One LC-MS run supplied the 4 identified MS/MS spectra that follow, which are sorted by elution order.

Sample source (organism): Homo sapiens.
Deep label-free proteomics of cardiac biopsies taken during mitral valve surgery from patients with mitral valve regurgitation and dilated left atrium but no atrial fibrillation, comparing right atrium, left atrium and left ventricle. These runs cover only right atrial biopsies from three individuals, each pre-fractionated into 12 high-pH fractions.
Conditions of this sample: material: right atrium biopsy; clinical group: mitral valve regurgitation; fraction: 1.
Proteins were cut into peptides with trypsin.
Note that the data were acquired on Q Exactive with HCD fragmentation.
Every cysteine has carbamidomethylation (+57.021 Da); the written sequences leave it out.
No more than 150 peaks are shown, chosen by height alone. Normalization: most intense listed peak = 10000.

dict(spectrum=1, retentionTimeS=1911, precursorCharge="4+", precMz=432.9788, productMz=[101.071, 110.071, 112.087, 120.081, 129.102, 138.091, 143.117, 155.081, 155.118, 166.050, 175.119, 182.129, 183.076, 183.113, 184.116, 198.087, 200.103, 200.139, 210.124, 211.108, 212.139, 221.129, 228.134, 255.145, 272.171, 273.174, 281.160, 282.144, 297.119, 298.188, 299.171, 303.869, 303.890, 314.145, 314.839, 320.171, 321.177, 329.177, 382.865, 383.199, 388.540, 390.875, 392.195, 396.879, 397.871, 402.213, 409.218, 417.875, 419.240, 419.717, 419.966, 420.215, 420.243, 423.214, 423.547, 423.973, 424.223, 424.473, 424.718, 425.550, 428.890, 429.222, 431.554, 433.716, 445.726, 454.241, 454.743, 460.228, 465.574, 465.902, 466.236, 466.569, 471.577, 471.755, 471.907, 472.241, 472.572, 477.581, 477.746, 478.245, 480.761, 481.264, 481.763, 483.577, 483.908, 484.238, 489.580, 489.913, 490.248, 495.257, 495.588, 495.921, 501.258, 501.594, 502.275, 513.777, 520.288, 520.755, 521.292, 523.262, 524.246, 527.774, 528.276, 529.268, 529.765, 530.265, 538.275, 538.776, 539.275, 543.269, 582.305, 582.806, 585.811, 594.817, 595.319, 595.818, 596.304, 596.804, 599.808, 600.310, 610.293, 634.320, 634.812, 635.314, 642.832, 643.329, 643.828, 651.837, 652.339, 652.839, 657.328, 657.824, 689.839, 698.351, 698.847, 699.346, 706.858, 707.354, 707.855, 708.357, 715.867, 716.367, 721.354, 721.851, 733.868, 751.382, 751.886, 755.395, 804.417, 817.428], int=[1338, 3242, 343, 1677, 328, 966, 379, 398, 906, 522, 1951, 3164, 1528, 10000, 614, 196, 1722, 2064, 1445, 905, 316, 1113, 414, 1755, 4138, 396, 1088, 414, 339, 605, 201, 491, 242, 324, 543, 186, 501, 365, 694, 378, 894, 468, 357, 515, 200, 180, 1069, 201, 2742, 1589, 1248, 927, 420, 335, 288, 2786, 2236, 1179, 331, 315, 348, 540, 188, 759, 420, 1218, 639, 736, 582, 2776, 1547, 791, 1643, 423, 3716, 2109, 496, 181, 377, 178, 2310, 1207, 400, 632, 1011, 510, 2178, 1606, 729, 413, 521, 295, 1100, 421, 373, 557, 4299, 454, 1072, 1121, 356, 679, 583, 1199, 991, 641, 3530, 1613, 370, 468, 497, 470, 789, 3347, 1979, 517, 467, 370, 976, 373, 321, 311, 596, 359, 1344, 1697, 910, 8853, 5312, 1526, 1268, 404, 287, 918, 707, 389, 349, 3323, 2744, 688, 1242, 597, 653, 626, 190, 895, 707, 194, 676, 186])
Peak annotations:
y1 +R	175.119
y2 +P	272.171
y3 +F	419.240
y3^2	210.124
y4 +T	520.288
y5^2 +H	329.177
y6 +F	804.417
y7^2 +R	480.761
y8^2 +D	538.275
y9^2 +L	594.817
y9^3	396.879
y10^2 +N	651.837
y11^2 +Q	715.867
y11^3	477.581
y12^2 +A	751.382
y12^3	501.258
b2 +QV	228.134
b3 +A	299.171
y2-NH3	255.145
y3-NH3	402.213
y4-H2O	502.275
y5-H2O^2	320.171
y7-H2O^2	471.755
y8-H2O^2	529.268
y9-H2O^2	585.811
y10-H2O^2	642.832
y10-NH3^2	643.329
y11-H2O^2	706.858
y11-NH3^2	707.354
b2-NH3	211.108
b3-H2O	281.160
b3-NH3	282.144
b4-H2O	409.218
b5-H2O	523.262
b5-NH3	524.246
b8-H2O^2	454.241
b9-H2O^2	527.774
b10-H2O^2	596.304
a1	101.071
a2	200.139
internal-AQ	200.103
internal-AQN	314.145
imm H	110.071
imm R-NH3	112.087
imm F	120.081
y2+i	273.174
b8-H2O^2+i	454.743
y7^2+i	481.264
y7^2+2i	481.763
y12^3+i	501.594
y4+i	521.292
b9-H2O^2+i	528.276
y8-H2O^2+i	529.765
y8-H2O^2+2i	530.265
y8^2+i	538.776
y8^2+2i	539.275
y9^2+i	595.319
y9^2+2i	595.818
b10-H2O^2+i	596.804
y10-NH3^2+i	643.828
y10^2+i	652.339
y10^2+2i	652.839
y11-NH3^2+i	707.855
y11-NH3^2+2i	708.357
y11^2+i	716.367
y12^2+i	751.886
Candidates:
* QVAQNLDRFHTFPR (very strong, 99%)

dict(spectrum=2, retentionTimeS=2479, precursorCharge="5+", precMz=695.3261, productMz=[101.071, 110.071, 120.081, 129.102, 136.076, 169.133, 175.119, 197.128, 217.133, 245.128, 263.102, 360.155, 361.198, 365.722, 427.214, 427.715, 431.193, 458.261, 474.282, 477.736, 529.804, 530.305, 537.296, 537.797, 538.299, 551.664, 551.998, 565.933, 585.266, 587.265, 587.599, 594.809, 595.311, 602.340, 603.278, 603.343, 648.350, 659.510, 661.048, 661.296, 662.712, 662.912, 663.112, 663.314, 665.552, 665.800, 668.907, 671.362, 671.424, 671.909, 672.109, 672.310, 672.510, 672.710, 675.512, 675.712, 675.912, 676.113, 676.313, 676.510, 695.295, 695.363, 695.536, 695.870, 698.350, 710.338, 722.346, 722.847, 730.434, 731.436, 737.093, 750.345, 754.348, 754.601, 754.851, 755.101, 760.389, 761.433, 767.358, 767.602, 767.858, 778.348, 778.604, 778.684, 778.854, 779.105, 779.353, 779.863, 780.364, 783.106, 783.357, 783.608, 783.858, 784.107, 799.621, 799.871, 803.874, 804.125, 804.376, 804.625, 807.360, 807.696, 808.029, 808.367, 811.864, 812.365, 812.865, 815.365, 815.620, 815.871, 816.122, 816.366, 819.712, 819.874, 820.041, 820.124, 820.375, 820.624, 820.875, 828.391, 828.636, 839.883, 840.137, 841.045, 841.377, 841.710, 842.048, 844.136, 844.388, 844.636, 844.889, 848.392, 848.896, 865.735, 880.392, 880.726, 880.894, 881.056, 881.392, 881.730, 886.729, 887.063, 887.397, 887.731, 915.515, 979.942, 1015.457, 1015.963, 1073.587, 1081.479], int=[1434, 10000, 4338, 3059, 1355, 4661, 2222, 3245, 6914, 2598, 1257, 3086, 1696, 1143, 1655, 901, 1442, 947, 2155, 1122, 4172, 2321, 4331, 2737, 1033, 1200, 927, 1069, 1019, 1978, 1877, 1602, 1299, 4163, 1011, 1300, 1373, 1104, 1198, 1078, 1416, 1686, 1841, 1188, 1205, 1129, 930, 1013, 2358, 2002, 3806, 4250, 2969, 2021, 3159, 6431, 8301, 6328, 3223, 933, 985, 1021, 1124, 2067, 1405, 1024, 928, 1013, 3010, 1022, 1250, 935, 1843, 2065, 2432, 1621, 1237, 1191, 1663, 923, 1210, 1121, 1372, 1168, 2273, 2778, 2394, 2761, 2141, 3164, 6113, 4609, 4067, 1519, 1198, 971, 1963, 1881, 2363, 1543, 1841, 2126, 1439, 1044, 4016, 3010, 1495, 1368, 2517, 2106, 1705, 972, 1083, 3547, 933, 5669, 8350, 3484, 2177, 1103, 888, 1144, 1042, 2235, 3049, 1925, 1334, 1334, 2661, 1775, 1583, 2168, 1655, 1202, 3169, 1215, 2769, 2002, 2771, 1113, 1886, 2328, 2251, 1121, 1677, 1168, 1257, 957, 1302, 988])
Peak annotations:
y1 +R	175.119
y2 +W	361.198
y3 +I	474.282
y4 +Q	602.340
y5 +K	730.434
y5^2	365.722
y7 +GQ	915.515
y7^2	458.261
y9 +GT	1073.587
y9^2	537.296
y10^2 +D	594.809
y13^2 +M[Oxidation]DD	783.357
y14^2 +G	811.864
y15^2 +H	880.392
y15^3	587.265
y17^2 +AQ	979.942
y18^2 +A	1015.457
y21^3 +TAM	778.348
y22^3 +S	807.360
y23^3 +T	841.045
y24^3 +H	886.729
y31^5	675.512
b2 +VP	197.128
b14^2	722.346
y14-CH4SO^2	779.863
y15-CH4SO^2	848.392
a2	169.133
internal-PFD	360.155
internal-PFDA	431.193
internal-PFDAAT	603.278
imm Q	101.071
imm H	110.071
imm F	120.081
y9^2+i	537.797
y9^2+2i	538.299
y15^3+i	587.599
y10^2+i	595.311
y4+i	603.343
y31^5+i	675.712
y31^5+2i	675.912
y31^5+3i	676.113
b14^2+i	722.847
y5+i	731.436
y21^3+i	778.684
y14-CH4SO^2+i	780.364
y13^2+i	783.858
y22^3+i	807.696
y22^3+2i	808.029
y22^3+3i	808.367
y14^2+i	812.365
y14^2+2i	812.865
y23^3+i	841.377
y23^3+2i	841.710
y23^3+3i	842.048
y15-CH4SO^2+i	848.896
y15^2+i	880.894
y15^2+2i	881.392
y24^3+i	887.063
y24^3+2i	887.397
y24^3+3i	887.731
y18^2+i	1015.963
Candidates:
* VPFDAATLHTSTAMAAQHGM[Oxidation]DDDGTGQKQIWR (very strong, 99%)

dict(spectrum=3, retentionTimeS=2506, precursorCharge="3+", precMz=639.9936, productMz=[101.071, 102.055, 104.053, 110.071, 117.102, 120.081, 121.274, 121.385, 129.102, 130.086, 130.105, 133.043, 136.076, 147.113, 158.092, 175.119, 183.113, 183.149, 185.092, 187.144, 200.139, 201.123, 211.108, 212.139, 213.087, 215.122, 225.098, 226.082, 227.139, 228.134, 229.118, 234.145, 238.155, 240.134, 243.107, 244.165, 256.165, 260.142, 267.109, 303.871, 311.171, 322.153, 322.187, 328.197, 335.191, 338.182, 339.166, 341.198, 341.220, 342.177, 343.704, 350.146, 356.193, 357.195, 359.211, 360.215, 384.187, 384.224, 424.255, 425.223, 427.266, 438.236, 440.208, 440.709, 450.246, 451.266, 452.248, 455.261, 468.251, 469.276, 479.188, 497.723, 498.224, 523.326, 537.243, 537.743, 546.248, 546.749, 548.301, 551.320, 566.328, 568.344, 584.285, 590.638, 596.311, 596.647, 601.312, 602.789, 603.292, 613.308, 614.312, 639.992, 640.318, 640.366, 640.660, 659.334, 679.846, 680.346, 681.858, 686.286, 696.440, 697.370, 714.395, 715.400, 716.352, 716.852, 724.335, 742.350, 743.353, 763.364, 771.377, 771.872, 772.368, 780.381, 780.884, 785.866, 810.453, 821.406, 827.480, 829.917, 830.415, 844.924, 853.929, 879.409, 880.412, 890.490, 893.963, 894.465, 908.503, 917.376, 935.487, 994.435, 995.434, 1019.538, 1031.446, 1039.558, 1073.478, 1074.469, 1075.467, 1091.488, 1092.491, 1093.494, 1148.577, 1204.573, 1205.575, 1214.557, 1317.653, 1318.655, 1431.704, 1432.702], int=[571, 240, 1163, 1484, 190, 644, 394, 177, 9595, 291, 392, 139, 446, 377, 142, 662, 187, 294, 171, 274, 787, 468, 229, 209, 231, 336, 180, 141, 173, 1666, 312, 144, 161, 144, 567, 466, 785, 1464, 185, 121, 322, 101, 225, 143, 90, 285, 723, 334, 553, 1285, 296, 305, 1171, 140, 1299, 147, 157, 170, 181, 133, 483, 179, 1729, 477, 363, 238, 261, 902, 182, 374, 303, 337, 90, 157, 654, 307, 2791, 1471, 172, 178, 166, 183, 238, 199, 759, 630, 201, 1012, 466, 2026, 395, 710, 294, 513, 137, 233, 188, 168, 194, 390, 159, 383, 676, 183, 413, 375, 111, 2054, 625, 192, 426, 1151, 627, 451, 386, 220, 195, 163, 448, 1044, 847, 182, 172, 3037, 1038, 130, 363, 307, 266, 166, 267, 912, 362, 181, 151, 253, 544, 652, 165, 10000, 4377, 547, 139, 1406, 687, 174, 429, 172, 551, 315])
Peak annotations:
y1 +R	175.119
y2 +F	322.187
y3 +Q	450.246
y4 +Y	613.308
y5 +E	742.350
y6 +H	879.409
y6^2	440.208
y7 +D	994.435
y7^2	497.723
y8 +P	1091.488
y8^2	546.248
y9 +L	1204.573
y9^2	602.789
y10 +L	1317.653
y10^2	659.334
y11 +N	1431.704
y11^2	716.352
y12^2 +Q	780.381
y13^2 +V	829.917
y14^2 +K	893.963
y14^3	596.311
b2 +MK	260.142
b3 +V	359.211
b5 +QN	601.312
b6 +L	714.395
b7 +L	827.480
b9 +PD	1039.558
y1-NH3	158.092
y5-H2O	724.335
y8-H2O	1073.478
y8-NH3	1074.469
y8-H2O^2	537.243
y12-H2O^2	771.377
y12-NH3^2	771.872
y13-NH3^2	821.406
b3-H2O	341.198
b5-NH3	584.285
b6-NH3	697.370
b7-NH3	810.453
prec^3	639.992
internal-PD-CO	185.092
internal-VQ-CO	200.139
internal-PD	213.087
internal-VQ	228.134
internal-QN	243.107
internal-HE	267.109
internal-NLL	341.220
internal-VQN	342.177
internal-PDH	350.146
internal-QNL	356.193
internal-VQNL	455.261
internal-QNLL	469.276
internal-PDHE	479.188
imm Q	101.071
imm E	102.055
imm M	104.053
imm H	110.071
imm F	120.081
imm Y	136.076
internal-QNL+i	357.195
b3+i	360.215
y6^2+i	440.709
y7^2+i	498.224
y8-H2O^2+i	537.743
y8^2+i	546.749
y14^3+i	596.647
y9^2+i	603.292
y4+i	614.312
b6+i	715.400
y11^2+i	716.852
y5+i	743.353
y12-NH3^2+i	772.368
y12^2+i	780.884
y13^2+i	830.415
y6+i	880.412
y14^2+i	894.465
y7+i	995.434
y8-NH3+i	1075.467
y8+i	1092.491
y8+2i	1093.494
y9+i	1205.575
y10+i	1318.655
y11+i	1432.702
Candidates:
* MKVQNLLPDHEYQFR (very strong, 99%)

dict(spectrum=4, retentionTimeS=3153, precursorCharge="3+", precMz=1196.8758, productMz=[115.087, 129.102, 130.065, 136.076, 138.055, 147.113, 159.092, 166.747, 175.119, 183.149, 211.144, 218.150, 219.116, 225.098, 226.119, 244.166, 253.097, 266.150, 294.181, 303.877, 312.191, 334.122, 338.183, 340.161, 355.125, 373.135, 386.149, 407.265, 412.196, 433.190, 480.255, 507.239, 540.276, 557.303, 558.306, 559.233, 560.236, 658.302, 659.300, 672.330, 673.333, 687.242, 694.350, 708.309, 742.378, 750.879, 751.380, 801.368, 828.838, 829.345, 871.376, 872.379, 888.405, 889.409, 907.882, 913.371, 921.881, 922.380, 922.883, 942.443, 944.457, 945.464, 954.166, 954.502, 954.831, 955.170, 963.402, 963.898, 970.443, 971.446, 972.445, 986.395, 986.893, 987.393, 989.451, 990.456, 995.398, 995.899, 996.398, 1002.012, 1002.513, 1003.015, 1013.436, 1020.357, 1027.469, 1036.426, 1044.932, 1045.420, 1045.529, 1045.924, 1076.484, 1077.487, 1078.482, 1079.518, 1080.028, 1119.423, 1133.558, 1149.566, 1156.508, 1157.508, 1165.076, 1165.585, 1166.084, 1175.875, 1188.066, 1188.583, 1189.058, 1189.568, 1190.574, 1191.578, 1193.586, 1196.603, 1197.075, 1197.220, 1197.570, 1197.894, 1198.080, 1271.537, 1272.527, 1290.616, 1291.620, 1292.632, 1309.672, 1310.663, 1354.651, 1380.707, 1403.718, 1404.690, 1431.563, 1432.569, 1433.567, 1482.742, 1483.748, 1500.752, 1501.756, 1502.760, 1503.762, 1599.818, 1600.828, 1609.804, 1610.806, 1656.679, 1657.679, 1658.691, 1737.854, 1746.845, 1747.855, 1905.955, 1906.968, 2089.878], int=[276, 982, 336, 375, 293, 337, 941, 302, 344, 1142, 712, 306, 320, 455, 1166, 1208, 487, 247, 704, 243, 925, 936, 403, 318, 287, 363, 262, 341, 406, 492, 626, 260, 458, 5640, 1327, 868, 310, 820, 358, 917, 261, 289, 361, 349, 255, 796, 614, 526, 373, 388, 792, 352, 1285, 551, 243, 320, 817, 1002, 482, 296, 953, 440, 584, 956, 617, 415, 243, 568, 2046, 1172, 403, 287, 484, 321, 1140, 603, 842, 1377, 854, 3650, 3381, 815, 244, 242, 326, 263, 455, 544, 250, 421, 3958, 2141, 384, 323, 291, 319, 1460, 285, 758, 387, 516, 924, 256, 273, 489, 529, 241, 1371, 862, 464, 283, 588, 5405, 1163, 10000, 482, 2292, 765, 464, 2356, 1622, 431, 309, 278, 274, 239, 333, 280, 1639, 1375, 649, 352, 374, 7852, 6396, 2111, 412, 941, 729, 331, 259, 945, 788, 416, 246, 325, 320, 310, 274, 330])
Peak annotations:
y1 +K	147.113
y2 +A	218.150
y5 +PNQ	557.303
y6 +D	672.330
y7 +E	801.368
y8 +S	888.405
y9 +T	989.451
y10 +S	1076.484
y11 +I	1189.568
y12 +T	1290.616
y14 +PI	1500.752
y14^2	750.879
y15 +V	1599.818
y16 +M[Oxidation]	1746.845
y19^2 +PQW	1079.518
b4	507.239
b7 +GGS	708.309
b8 +Y	871.376
b9 +V	970.443
b10 +G	1027.469
b11 +E	1156.508
b12 +D	1271.537
b13 +C	1431.563
b15 +PQ	1656.679
b15^2	828.838
b16^2 +W	921.881
b17^2 +M[Oxidation]	995.398
b18^2 +V	1044.932
y1-H2O	129.102
y5-NH3	540.276
y14-H2O	1482.742
b16-NH3^2	913.371
b17-H2O^2	986.395
b17-NH3^2	986.893
b18-NH3^2	1036.426
a9	942.443
internal-PI-CO	183.149
internal-PI	211.144
internal-PQ	226.119
internal-PIT-H2O	294.181
internal-PIT	312.191
internal-WM[Oxidation]	334.122
internal-PNQ	340.161
internal-CPQ	386.149
internal-PQW	412.196
internal-WM[Oxidation]V	433.190
internal-PQWM[Oxidation]	559.233
internal-PQWM[Oxidation]V	658.302
imm Y	136.076
imm W	159.092
y5+i	558.306
internal-PQWM[Oxidation]+i	560.236
internal-PQWM[Oxidation]V+i	659.300
y6+i	673.333
y14^2+i	751.380
b15^2+i	829.345
b8+i	872.379
y8+i	889.409
b16^2+i	922.380
b16^2+2i	922.883
b9+i	971.446
b9+2i	972.445
b17-NH3^2+i	987.393
y9+i	990.456
b17^2+i	995.899
b17^2+2i	996.398
y10+i	1077.487
y10+2i	1078.482
y19^2+i	1080.028
b11+i	1157.508
y11+i	1190.574
y11+2i	1191.578
y12+i	1291.620
y12+2i	1292.632
b13+i	1432.569
b13+2i	1433.567
y14-H2O+i	1483.748
y14+i	1501.756
y14+2i	1502.760
y14+3i	1503.762
y15+i	1600.828
b15+i	1657.679
b15+2i	1658.691
y16+i	1747.855
Candidates:
* KFCAGGSYVGEDCPQWM[Oxidation]VPITISTSEDPNQAK (very strong, 99%)